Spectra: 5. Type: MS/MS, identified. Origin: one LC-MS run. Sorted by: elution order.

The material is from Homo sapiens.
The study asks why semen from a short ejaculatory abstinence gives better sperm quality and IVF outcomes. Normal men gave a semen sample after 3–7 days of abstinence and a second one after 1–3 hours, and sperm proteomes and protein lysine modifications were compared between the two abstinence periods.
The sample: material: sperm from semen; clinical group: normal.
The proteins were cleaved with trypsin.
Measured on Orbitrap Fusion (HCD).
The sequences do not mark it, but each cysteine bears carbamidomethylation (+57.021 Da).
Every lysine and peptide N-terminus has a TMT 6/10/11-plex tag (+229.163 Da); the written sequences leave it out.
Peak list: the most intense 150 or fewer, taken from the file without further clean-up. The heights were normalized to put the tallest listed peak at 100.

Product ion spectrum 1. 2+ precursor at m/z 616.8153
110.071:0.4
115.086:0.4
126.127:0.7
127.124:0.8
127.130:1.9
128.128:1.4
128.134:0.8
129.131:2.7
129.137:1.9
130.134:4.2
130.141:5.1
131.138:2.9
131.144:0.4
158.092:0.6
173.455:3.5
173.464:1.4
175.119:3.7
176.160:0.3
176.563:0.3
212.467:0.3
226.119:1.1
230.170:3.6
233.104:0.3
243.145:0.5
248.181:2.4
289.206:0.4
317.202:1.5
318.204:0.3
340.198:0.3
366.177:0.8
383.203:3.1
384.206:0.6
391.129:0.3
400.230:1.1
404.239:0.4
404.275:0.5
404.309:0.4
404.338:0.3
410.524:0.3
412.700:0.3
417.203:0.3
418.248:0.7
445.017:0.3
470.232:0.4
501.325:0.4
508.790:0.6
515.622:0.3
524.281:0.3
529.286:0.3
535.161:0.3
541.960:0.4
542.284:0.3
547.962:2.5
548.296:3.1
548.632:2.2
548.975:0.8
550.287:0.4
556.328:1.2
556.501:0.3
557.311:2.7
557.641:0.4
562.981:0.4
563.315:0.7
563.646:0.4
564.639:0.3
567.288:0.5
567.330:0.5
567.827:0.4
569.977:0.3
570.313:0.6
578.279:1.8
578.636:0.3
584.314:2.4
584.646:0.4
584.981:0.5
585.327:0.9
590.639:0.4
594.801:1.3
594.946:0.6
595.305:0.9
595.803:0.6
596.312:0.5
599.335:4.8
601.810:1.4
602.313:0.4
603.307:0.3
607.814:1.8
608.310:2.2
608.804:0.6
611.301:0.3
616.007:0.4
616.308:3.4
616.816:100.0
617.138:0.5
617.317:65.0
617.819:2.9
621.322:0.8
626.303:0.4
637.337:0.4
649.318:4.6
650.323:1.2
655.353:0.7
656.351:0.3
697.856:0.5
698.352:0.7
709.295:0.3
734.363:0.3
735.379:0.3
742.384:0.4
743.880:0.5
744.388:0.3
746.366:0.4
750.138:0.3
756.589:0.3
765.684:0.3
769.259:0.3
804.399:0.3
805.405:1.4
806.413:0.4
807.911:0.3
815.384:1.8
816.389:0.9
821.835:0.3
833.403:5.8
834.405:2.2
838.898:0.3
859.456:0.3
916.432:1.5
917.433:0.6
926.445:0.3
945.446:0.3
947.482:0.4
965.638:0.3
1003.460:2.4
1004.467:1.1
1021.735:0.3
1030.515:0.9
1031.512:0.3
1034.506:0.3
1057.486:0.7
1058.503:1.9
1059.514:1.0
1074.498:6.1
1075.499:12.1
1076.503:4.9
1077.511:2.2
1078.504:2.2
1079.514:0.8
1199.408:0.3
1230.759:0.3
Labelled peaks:
126.13	reporter
127.12	reporter
127.13	reporter
128.13	reporter
128.13	reporter
129.13	reporter
129.14	reporter
130.13	reporter
130.14	reporter
131.14	reporter
131.14	reporter
158.09	y1-NH3
175.12	y1
230.17	cleaved tag
289.21	a1
317.20	b1
318.20	b1 M+1
383.20	y3-NH3
384.21	y3-NH3 M+1
400.23	y3
418.25	b2
470.23	y4-NH3
550.29	a3
567.29	y5-NH3
578.28	b3
584.31	y5
607.81	p-H2O 2+
608.31	p-NH3 2+
616.82	p 2+
617.32	p 2+ M+1
617.82	p 2+ M+2
621.32	a4
637.34	y6-H2O
649.32	b4
650.32	b4 M+1
655.35	y6
656.35	y6 M+1
746.37	b5
805.41	a6
806.41	a6 M+1
815.38	y7
816.39	y7 M+1
833.40	b6
834.41	b6 M+1
916.43	y8
917.43	y8 M+1
1030.52	a8
1031.51	a8 M+1
1058.50	b8
1059.51	b8 M+1
Top hit: STCAPSPQR - 99%
Modified residues: only the fixed ones
Theoretical neutral mass: 1231.6182 Da
Bonds covered: 7 of 8
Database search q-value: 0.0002
Protein's organism: Homo sapiens
Residues the ladder does not order: P7-Q8

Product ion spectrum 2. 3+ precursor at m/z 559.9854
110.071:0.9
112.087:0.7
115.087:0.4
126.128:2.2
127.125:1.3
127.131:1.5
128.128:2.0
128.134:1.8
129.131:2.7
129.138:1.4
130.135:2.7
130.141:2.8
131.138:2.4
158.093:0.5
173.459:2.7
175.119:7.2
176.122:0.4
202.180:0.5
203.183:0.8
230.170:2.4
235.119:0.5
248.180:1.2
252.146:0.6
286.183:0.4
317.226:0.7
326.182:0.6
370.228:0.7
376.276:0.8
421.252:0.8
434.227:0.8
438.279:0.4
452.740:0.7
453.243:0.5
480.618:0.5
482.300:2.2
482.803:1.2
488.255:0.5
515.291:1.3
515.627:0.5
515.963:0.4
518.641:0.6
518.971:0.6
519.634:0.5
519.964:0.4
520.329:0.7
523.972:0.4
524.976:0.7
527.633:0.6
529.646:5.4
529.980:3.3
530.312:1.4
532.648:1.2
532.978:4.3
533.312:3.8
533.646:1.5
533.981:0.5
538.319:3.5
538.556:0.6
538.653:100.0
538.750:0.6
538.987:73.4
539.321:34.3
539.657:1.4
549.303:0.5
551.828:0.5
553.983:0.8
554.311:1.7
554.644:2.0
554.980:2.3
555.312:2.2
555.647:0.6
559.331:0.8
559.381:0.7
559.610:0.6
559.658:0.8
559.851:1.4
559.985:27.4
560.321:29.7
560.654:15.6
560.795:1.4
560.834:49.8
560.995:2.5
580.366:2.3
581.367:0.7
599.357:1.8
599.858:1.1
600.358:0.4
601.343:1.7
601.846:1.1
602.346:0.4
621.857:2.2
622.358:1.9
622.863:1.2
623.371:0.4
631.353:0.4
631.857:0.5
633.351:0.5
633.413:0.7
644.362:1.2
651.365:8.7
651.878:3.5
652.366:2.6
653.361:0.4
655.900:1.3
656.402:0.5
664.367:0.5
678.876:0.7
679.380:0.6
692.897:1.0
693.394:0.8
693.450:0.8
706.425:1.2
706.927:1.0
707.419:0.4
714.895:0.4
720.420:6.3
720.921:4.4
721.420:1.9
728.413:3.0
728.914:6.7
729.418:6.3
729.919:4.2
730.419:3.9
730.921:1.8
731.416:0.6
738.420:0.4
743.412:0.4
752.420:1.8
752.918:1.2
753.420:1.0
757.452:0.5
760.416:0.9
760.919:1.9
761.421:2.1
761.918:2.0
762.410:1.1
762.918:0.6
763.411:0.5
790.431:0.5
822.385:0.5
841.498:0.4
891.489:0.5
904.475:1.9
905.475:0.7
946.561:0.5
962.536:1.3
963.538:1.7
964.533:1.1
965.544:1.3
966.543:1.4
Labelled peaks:
110.07	imm H
112.09	imm R-NH3
126.13	reporter
127.13	reporter
127.13	reporter
128.13	reporter
128.13	reporter
129.13	reporter
129.14	reporter
130.14	reporter
130.14	reporter
131.14	reporter
158.09	y1-NH3
175.12	y1
176.12	y1 M+1
230.17	cleaved tag
326.18	y5 2+
370.23	b2-CH4SO
434.23	b2
452.74	y7-NH3 2+
453.24	y7-NH3 2+ M+1
538.65	p-CH4SO 3+
538.99	p-CH4SO 3+ M+1
539.32	p-CH4SO 3+ M+2
539.66	p-CH4SO 3+ M+3
553.98	p-H2O 3+
554.31	y4
559.99	p 3+
560.32	p 3+ M+1
560.65	p 3+ M+2
580.37	b4-CH4SO
581.37	b4-CH4SO M+1
631.35	b9 2+
631.86	b9 2+ M+1
633.35	y5-H2O
644.36	b4
651.37	y5
652.37	y5 M+1
693.45	b5-CH4SO
743.41	b11-H2O 2+
752.42	b11 2+
752.92	b11 2+ M+1
753.42	b11 2+ M+2
757.45	b5
790.43	y6-NH3
904.48	y7-NH3
905.48	y7-NH3 M+1
Top hit: M[Oxidation]GPLINRPHLER - 90%
Modified residues: oxidation on M1
Theoretical neutral mass: 1676.9347 Da
Bonds covered: 7 of 11
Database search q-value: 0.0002
Protein's organism: Homo sapiens
Residues the ladder does not order: M1-G2, P3-L4, N6-R7, L10-E11

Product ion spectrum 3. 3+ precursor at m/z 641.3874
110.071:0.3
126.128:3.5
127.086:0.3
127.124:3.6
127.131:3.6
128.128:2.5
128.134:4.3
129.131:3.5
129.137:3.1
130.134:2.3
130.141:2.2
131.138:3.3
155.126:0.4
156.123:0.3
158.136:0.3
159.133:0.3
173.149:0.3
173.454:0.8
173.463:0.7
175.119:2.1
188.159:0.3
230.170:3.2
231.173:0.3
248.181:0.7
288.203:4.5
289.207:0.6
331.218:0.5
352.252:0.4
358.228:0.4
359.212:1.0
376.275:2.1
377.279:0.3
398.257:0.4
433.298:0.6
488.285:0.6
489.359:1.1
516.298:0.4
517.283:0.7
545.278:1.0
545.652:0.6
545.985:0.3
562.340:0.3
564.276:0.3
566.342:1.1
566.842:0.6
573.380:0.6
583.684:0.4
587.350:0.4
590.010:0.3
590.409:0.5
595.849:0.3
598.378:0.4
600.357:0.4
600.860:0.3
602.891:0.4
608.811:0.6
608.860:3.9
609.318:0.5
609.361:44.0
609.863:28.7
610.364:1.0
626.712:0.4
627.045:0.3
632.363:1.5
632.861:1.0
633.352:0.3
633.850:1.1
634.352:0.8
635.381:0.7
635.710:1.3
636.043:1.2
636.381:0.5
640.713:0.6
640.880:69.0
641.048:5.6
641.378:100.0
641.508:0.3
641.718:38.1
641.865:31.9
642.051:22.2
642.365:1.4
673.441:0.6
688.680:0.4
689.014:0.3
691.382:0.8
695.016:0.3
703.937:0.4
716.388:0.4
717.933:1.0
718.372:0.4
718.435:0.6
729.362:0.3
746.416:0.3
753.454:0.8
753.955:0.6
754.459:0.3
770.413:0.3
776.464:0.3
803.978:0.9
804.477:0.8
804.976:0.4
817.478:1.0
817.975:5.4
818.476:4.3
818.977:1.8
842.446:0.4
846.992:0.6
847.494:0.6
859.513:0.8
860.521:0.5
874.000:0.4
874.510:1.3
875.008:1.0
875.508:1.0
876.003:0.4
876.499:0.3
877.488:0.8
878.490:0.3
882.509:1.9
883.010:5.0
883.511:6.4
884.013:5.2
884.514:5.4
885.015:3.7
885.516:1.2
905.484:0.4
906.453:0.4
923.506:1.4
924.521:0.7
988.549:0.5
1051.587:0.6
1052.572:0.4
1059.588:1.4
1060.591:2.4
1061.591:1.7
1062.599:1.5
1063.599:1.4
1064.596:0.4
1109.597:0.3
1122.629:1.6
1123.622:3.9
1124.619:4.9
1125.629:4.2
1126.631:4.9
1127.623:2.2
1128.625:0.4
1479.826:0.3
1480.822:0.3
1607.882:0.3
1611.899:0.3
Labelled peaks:
126.13	reporter
127.12	reporter
127.13	reporter
128.13	reporter
128.13	reporter
129.13	reporter
129.14	reporter
130.13	reporter
130.14	reporter
131.14	reporter
175.12	y1
230.17	cleaved tag
231.17	cleaved tag M+1
288.20	y2
289.21	y2 M+1
488.29	y4
602.89	b4 2+
635.38	p-H2O 3+
635.71	p-NH3 3+
636.04	p-NH3 3+ M+1
636.38	p-NH3 3+ M+2
717.93	b6 2+
718.37	y6
718.44	b6 2+ M+1
753.45	b7 2+
753.96	b7 2+ M+1
754.46	b7 2+ M+2
817.98	b8 2+
818.48	b8 2+ M+1
818.98	b8 2+ M+2
874.51	b9 2+
875.01	b9 2+ M+1
875.51	b9 2+ M+2
876.00	b9 2+ M+3
Top hit: KKMETEAELR - 85% or anything else - 15%
Modified residues: only the fixed ones
Theoretical neutral mass: 1921.1275 Da
Bonds covered: 5 of 9
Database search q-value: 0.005
Protein's organism: Homo sapiens
Residues the ladder does not order: K1-E4, T5-E6

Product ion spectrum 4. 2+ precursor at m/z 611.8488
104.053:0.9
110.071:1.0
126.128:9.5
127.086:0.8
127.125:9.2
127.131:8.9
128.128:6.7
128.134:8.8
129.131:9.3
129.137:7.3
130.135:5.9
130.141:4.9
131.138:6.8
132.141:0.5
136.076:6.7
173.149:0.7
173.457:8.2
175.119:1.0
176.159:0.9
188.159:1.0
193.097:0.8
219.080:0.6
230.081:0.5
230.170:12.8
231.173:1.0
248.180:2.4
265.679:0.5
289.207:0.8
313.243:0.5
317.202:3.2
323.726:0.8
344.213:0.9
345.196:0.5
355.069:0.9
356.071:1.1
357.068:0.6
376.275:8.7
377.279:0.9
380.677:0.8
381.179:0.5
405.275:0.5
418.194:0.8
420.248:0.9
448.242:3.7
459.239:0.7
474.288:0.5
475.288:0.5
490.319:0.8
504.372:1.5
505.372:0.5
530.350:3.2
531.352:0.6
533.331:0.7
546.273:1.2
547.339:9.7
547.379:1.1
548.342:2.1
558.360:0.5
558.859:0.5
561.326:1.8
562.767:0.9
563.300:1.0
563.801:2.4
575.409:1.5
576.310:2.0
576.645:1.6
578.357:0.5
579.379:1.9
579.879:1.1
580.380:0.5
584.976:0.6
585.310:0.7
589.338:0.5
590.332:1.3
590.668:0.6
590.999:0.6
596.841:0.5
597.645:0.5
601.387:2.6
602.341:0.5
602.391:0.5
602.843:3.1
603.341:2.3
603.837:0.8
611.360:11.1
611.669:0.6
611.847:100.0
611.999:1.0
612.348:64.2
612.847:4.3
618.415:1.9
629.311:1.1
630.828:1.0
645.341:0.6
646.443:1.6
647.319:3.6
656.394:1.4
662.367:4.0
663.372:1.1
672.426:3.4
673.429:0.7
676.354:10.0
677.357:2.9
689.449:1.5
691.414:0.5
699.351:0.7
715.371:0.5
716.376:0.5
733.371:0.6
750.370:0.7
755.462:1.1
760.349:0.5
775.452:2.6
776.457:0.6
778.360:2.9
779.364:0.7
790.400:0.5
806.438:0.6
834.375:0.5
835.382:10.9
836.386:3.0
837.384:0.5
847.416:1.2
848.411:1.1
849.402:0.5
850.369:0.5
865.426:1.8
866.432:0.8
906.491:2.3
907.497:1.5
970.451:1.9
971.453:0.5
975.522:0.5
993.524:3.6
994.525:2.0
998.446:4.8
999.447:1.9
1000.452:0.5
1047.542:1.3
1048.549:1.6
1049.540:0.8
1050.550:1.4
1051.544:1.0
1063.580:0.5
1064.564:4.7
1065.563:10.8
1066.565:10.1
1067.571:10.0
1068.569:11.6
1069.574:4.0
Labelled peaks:
104.05	imm M
126.13	reporter
127.13	reporter
127.13	reporter
128.13	reporter
128.13	reporter
129.13	reporter
129.14	reporter
130.14	reporter
130.14	reporter
131.14	reporter
132.14	reporter M+1
230.17	cleaved tag
231.17	cleaved tag M+1
289.21	a1
317.20	b1
376.28	y1
377.28	y1 M+1
420.25	a2
448.24	b2
490.32	y2
533.33	a3
547.34	y3
548.34	y3 M+1
561.33	b3
602.84	p-H2O 2+
603.34	p-H2O 2+ M+1
603.84	p-H2O 2+ M+2
611.85	p 2+
612.35	p 2+ M+1
612.85	p 2+ M+2
645.34	y4-NH3
662.37	y4
663.37	y4 M+1
676.35	b4
677.36	b4 M+1
715.37	b5-H2O
716.38	b5-H2O M+1
733.37	b5
775.45	y5
776.46	y5 M+1
847.42	b6
906.49	y6
907.50	y6 M+1
Top hit: SMIDGNK - 99%
Modified residues: only the fixed ones
Theoretical neutral mass: 1221.6793 Da
Bonds covered: 6 of 6
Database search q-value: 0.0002
Protein's organism: Homo sapiens
Residues the ladder does not order: none

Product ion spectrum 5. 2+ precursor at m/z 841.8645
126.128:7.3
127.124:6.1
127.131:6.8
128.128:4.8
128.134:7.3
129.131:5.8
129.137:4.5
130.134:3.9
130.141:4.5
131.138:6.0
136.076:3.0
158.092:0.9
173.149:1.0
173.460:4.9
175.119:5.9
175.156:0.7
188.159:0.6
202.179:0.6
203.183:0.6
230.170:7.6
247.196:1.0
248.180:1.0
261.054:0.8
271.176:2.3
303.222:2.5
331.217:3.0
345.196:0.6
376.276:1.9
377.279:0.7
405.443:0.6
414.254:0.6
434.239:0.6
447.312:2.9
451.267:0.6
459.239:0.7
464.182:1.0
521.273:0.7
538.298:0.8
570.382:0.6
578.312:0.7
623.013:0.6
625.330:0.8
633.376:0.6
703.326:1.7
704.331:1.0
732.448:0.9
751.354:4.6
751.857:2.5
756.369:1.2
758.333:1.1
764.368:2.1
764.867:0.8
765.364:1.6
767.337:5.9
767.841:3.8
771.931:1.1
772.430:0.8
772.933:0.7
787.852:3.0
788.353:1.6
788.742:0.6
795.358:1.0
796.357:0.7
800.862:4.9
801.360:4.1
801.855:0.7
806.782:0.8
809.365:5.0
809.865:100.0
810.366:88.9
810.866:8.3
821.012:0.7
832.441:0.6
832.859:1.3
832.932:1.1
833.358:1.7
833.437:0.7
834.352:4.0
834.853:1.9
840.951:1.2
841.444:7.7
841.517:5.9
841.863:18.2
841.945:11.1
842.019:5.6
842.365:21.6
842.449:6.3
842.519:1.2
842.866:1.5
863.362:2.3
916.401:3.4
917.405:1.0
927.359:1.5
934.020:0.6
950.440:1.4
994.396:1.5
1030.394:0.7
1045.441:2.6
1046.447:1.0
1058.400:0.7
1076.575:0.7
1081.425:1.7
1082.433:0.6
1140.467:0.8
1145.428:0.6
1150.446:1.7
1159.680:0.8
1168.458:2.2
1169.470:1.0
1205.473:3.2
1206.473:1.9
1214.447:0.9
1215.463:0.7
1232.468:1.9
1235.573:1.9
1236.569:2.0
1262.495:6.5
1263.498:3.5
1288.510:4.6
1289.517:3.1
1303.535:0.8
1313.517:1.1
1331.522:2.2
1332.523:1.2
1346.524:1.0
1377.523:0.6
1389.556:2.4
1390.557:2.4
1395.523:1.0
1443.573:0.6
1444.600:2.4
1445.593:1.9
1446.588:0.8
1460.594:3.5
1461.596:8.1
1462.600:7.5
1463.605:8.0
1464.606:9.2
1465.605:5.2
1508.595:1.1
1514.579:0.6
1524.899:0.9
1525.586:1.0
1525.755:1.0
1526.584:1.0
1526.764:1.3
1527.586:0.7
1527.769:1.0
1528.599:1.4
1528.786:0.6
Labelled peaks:
126.13	reporter
127.12	reporter
127.13	reporter
128.13	reporter
128.13	reporter
129.13	reporter
129.14	reporter
130.13	reporter
130.14	reporter
131.14	reporter
136.08	imm Y
158.09	y1-NH3
175.12	y1
230.17	cleaved tag
271.18	y2-NH3
303.22	a1
331.22	b1
414.25	b2-CH4SO
434.24	y3-NH3
451.27	y3
521.27	y4-NH3
538.30	y4
625.33	y5
703.33	b4-CH4SO
704.33	b4-CH4SO M+1
756.37	y6
809.87	p-CH4SO 2+
810.37	p-CH4SO 2+ M+1
810.87	p-CH4SO 2+ M+2
832.86	p-H2O 2+
833.36	p-NH3 2+
841.86	p 2+
842.37	p 2+ M+1
842.87	p 2+ M+2
863.36	b5-CH4SO
916.40	y7
917.41	y7 M+1
927.36	b5
994.40	b6-CH4SO
1045.44	y8
1046.45	y8 M+1
1058.40	b6
1081.43	b7-CH4SO
1082.43	b7-CH4SO M+1
1145.43	b7
1168.46	b8-CH4SO
1169.47	b8-CH4SO M+1
1205.47	y9
1206.47	y9 M+1
1214.45	b8-H2O
1232.47	b8
1288.51	y10-CH4SO
1289.52	y10-CH4SO M+1
1331.52	b9-CH4SO
1332.52	b9-CH4SO M+1
1377.52	b9-H2O
1395.52	b9
1444.60	b10-CH4SO
1445.59	b10-CH4SO M+1
1446.59	b10-CH4SO M+2
1508.60	b10
Top hit: TM[Oxidation]CECMSSYLR - 99%
Modified residues: oxidation on M2
Theoretical neutral mass: 1681.7135 Da
Bonds covered: 10 of 10
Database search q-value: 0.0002
Protein's organism: Homo sapiens
Residues the ladder does not order: none